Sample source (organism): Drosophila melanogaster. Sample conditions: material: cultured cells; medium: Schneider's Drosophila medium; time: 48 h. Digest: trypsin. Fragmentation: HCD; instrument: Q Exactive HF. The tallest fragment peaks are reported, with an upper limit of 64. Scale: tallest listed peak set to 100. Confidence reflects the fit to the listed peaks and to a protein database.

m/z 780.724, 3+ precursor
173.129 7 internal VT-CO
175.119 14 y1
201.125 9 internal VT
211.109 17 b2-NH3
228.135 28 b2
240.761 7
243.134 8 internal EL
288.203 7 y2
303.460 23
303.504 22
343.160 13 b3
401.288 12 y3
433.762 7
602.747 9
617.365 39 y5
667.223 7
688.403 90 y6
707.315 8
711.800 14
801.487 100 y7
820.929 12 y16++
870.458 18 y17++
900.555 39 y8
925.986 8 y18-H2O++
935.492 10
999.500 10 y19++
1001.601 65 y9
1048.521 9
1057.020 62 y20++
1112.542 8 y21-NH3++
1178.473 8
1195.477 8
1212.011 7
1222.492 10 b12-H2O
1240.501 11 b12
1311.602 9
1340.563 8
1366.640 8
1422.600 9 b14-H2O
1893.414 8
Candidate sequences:
  VQDEEVGDGTTSVTVLASELLR plus a sodium ion in place of a proton (+21.982 Da), site not determined - strong
Protein: T-complex protein 1 subunit beta (CCT2, Q9W392)
Residues: 90-111